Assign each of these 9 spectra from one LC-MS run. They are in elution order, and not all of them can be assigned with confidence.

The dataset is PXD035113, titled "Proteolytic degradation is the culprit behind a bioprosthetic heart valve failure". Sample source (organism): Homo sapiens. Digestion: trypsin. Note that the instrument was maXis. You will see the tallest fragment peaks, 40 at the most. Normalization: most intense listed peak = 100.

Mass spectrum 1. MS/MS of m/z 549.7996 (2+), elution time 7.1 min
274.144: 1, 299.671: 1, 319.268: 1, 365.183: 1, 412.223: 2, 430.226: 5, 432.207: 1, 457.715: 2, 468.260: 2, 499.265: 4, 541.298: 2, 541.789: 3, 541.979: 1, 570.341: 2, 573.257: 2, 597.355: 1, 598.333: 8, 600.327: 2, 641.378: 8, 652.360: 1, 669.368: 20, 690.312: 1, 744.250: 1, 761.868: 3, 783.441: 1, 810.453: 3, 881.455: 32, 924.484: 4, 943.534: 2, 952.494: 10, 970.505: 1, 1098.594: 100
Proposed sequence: (+57.02)-VRGEVAPDAK, outside chance, 35% or VRGE(+57.02)VAPDAK, outside chance, 25%
The doubt is over which residue is modified.
Annotation (best match):
274.144: 1 n/a, 299.671: 1 b5 2+, 319.268: 1 n/a, 365.183: 1 n/a, 412.223: 2 y4-H2O, 430.226: 5 y4, 432.207: 1 n/a, 457.715: 2 n/a, 468.260: 2 n/a, 499.265: 4 b4, 541.298: 2 n/a, 541.789: 3 n/a, 541.979: 1 n/a, 570.341: 2 a5, 573.257: 2 n/a, 597.355: 1 n/a, 598.333: 8 b5, 600.327: 2 y6, 641.378: 8 a6, 652.360: 1 n/a, 669.368: 20 b6, 690.312: 1 n/a, 744.250: 1 n/a, 761.868: 3 n/a, 783.441: 1 n/a, 810.453: 3 n/a, 881.455: 32 b8, 924.484: 4 y9-H2O, 943.534: 2 n/a, 952.494: 10 b9, 970.505: 1 n/a, 1098.594: 100 precursor

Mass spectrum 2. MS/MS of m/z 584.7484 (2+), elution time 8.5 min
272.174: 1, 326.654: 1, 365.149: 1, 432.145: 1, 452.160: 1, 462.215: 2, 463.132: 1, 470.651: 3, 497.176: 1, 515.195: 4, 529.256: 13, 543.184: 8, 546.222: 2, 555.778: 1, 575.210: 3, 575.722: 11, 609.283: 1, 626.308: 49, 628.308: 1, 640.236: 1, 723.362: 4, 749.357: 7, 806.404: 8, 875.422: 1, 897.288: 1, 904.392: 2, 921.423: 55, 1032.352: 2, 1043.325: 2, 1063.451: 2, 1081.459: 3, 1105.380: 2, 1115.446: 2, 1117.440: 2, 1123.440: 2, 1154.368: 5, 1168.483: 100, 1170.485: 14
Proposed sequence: SC(+57.02)DT(-18.01)PPPC(+57.02)PR, favoured, 80% or SC(+57.02)D(-18.01)TPPPC(+57.02)PR, outside chance, 5%
The doubt is over which residue is modified.
Annotation (best match):
272.174: 1 y2, 326.654: 1 n/a, 365.149: 1 n/a, 432.145: 1 n/a, 452.160: 1 n/a, 462.215: 2 n/a, 463.132: 1 n/a, 470.651: 3 n/a, 497.176: 1 n/a, 515.195: 4 a5, 529.256: 13 y4, 543.184: 8 b5, 546.222: 2 n/a, 555.778: 1 n/a, 575.210: 3 n/a, 575.722: 11 n/a, 609.283: 1 y5-NH3, 626.308: 49 y5, 628.308: 1 n/a, 640.236: 1 b6, 723.362: 4 y6, 749.357: 7 n/a, 806.404: 8 y7, 875.422: 1 n/a, 897.288: 1 n/a, 904.392: 2 y8-NH3, 921.423: 55 y8, 1032.352: 2 n/a, 1043.325: 2 n/a, 1063.451: 2 y9-H2O, 1081.459: 3 y9, 1105.380: 2 n/a, 1115.446: 2 n/a, 1117.440: 2 n/a, 1123.440: 2 n/a, 1154.368: 5 n/a, 1168.483: 100 precursor, 1170.485: 14 n/a

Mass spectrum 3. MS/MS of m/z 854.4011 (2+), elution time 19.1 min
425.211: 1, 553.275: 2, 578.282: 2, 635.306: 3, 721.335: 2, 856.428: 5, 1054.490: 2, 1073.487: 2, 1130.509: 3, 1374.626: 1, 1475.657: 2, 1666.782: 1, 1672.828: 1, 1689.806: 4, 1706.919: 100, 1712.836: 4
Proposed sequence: HTSVQTTSSGSGPFTDV, probable, 90%
Annotation:
425.211: 1 b4, 553.275: 2 b5, 578.282: 2 y5, 635.306: 3 y6, 721.335: 2 n/a, 856.428: 5 n/a, 1054.490: 2 n/a, 1073.487: 2 b11, 1130.509: 3 b12, 1374.626: 1 b14, 1475.657: 2 b15, 1666.782: 1 n/a, 1672.828: 1 n/a, 1689.806: 4 n/a, 1706.919: 100 n/a, 1712.836: 4 n/a

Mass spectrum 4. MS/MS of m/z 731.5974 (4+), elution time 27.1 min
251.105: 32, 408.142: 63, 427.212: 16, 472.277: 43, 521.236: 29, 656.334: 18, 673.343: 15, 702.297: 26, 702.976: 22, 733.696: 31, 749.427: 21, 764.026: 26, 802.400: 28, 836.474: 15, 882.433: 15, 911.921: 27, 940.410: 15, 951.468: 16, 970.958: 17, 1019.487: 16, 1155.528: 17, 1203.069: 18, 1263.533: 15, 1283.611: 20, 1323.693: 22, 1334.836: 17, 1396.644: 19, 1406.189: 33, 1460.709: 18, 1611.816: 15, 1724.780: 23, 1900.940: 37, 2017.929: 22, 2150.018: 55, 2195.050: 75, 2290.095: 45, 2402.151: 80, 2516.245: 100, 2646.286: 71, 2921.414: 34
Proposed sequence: DYELLC(+57.02)LDGTRKPVEEYAN(+0.98)C(+57.02)HLAR, favoured, 65%
Annotation:
251.105: 32 a2, 408.142: 63 b3, 427.212: 16 n/a, 472.277: 43 n/a, 521.236: 29 n/a, 656.334: 18 y5, 673.343: 15 n/a, 702.297: 26 n/a, 702.976: 22 n/a, 733.696: 31 n/a, 749.427: 21 n/a, 764.026: 26 y19 3+, 802.400: 28 n/a, 836.474: 15 n/a, 882.433: 15 y22 3+, 911.921: 27 n/a, 940.410: 15 n/a, 951.468: 16 y16 2+, 970.958: 17 n/a, 1019.487: 16 n/a, 1155.528: 17 n/a, 1203.069: 18 n/a, 1263.533: 15 y10, 1283.611: 20 n/a, 1323.693: 22 n/a, 1334.836: 17 n/a, 1396.644: 19 n/a, 1406.189: 33 n/a, 1460.709: 18 n/a, 1611.816: 15 n/a, 1724.780: 23 n/a, 1900.940: 37 b16-H2O, 2017.929: 22 n/a, 2150.018: 55 n/a, 2195.050: 75 n/a, 2290.095: 45 y19, 2402.151: 80 n/a, 2516.245: 100 y21, 2646.286: 71 n/a, 2921.414: 34 n/a

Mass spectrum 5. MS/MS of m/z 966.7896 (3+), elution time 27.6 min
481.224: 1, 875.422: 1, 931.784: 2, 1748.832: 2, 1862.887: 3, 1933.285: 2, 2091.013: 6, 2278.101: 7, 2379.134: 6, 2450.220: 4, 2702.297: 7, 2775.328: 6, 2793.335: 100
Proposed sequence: no peptide assigned

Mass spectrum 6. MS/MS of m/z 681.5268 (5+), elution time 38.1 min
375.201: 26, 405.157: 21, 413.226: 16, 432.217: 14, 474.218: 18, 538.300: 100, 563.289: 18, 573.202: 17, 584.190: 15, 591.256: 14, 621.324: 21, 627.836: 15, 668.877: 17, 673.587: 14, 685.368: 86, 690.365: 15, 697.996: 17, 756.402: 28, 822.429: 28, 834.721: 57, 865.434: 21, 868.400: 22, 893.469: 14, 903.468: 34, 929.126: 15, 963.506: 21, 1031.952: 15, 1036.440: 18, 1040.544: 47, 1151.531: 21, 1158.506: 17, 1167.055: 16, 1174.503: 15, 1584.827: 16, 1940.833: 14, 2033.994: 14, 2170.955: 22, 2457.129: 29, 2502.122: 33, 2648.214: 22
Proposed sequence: TDTSHHDQDHPTFNKITPN(+0.98)LAEFAFSLYR, outside chance, 25% or TDTSHHDQDHPTFN(+0.98)KITPNLAEFAFSLYR, outside chance, 20% or TDTSHHDQDHPTFNKITPNLAEFAFSLYR selected as M+1, outside chance, 5% or TDTSHHDQ(+0.98)DHPTFNKITPNLAEFAFSLYR, outside chance, 5%
Annotation (best match):
375.201: 26 n/a, 405.157: 21 b4, 413.226: 16 n/a, 432.217: 14 n/a, 474.218: 18 n/a, 538.300: 100 y4, 563.289: 18 n/a, 573.202: 17 n/a, 584.190: 15 n/a, 591.256: 14 n/a, 621.324: 21 n/a, 627.836: 15 n/a, 668.877: 17 n/a, 673.587: 14 n/a, 685.368: 86 y5, 690.365: 15 n/a, 697.996: 17 n/a, 756.402: 28 y6, 822.429: 28 n/a, 834.721: 57 n/a, 865.434: 21 n/a, 868.400: 22 n/a, 893.469: 14 n/a, 903.468: 34 y7, 929.126: 15 n/a, 963.506: 21 n/a, 1031.952: 15 n/a, 1036.440: 18 n/a, 1040.544: 47 n/a, 1151.531: 21 n/a, 1158.506: 17 n/a, 1167.055: 16 n/a, 1174.503: 15 n/a, 1584.827: 16 n/a, 1940.833: 14 n/a, 2033.994: 14 n/a, 2170.955: 22 b19-NH3, 2457.129: 29 n/a, 2502.122: 33 n/a, 2648.214: 22 b23

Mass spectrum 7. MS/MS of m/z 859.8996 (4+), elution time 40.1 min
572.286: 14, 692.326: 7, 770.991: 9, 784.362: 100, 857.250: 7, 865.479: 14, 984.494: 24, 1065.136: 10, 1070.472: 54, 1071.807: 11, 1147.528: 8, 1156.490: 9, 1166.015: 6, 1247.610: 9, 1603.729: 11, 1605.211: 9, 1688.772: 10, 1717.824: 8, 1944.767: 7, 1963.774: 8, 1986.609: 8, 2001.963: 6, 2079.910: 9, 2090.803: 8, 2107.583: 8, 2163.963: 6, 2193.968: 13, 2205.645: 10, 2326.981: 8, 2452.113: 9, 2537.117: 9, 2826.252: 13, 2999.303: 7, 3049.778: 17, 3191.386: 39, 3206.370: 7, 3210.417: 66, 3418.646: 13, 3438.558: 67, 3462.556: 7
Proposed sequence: KVPDGLPSALEQLYM(+15.99)EHNNVYTVPDSYFR and a calcium ion in place of two protons (+37.947 Da), position not fixed by the fragments, outside chance, 35%
Annotation:
572.286: 14 y4, 692.326: 7 n/a, 770.991: 9 n/a, 784.362: 100 y6, 857.250: 7 n/a, 865.479: 14 b9, 984.494: 24 y8, 1065.136: 10 n/a, 1070.472: 54 y27 3+, 1071.807: 11 n/a, 1147.528: 8 y9, 1156.490: 9 n/a, 1166.015: 6 n/a, 1247.610: 9 n/a, 1603.729: 11 n/a, 1605.211: 9 y27 2+, 1688.772: 10 n/a, 1717.824: 8 n/a, 1944.767: 7 n/a, 1963.774: 8 n/a, 1986.609: 8 n/a, 2001.963: 6 n/a, 2079.910: 9 n/a, 2090.803: 8 n/a, 2107.583: 8 n/a, 2163.963: 6 y17, 2193.968: 13 n/a, 2205.645: 10 n/a, 2326.981: 8 n/a, 2452.113: 9 n/a, 2537.117: 9 b22-NH3, 2826.252: 13 n/a, 2999.303: 7 n/a, 3049.778: 17 n/a, 3191.386: 39 y27-H2O, 3206.370: 7 n/a, 3210.417: 66 n/a, 3418.646: 13 n/a, 3438.558: 67 n/a, 3462.556: 7 n/a

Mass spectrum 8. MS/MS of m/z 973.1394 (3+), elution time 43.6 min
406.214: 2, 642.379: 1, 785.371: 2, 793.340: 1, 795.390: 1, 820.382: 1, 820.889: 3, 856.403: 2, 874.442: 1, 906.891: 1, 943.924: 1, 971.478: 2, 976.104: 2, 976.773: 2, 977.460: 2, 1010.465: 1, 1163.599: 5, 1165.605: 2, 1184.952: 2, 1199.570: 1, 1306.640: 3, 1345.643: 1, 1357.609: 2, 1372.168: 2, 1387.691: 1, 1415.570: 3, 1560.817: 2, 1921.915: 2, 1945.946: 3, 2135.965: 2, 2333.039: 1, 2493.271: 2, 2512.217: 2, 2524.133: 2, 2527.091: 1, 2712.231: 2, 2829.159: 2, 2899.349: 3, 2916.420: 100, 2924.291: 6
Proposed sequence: HQN(+0.98)TFLHDSFQNVAAVC(+57.02)DLLSIVC(+57.02)K, outside chance, 20% or HQNTFLHDSFQN(+0.98)VAAVC(+57.02)DLLSIVC(+57.02)K, outside chance, 20% or HQNTFLHDSFQ(+0.98)NVAAVC(+57.02)DLLSIVC(+57.02)K, outside chance, 10% or HQ(+0.98)NTFLHDSFQNVAAVC(+57.02)DLLSIVC(+57.02)K, outside chance, 10%
The doubt is over which residue is modified.
Annotation (best match):
406.214: 2 y3, 642.379: 1 n/a, 785.371: 2 b13 2+, 793.340: 1 n/a, 795.390: 1 n/a, 820.382: 1 n/a, 820.889: 3 b14 2+, 856.403: 2 b15 2+, 874.442: 1 n/a, 906.891: 1 n/a, 943.924: 1 n/a, 971.478: 2 n/a, 976.104: 2 n/a, 976.773: 2 n/a, 977.460: 2 b17-NH3 2+, 1010.465: 1 n/a, 1163.599: 5 n/a, 1165.605: 2 n/a, 1184.952: 2 n/a, 1199.570: 1 n/a, 1306.640: 3 n/a, 1345.643: 1 n/a, 1357.609: 2 n/a, 1372.168: 2 n/a, 1387.691: 1 n/a, 1415.570: 3 n/a, 1560.817: 2 n/a, 1921.915: 2 n/a, 1945.946: 3 n/a, 2135.965: 2 n/a, 2333.039: 1 n/a, 2493.271: 2 n/a, 2512.217: 2 b22, 2524.133: 2 n/a, 2527.091: 1 n/a, 2712.231: 2 n/a, 2829.159: 2 n/a, 2899.349: 3 n/a, 2916.420: 100 n/a, 2924.291: 6 n/a

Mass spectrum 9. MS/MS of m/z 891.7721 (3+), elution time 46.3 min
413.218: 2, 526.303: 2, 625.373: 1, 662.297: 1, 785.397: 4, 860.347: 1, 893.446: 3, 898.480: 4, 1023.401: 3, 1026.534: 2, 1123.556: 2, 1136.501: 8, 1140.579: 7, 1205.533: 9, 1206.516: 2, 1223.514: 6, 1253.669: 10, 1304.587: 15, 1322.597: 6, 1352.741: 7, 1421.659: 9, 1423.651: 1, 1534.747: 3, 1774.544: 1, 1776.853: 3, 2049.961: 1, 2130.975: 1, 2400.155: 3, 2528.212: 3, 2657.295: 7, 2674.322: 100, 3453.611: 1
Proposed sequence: unassigned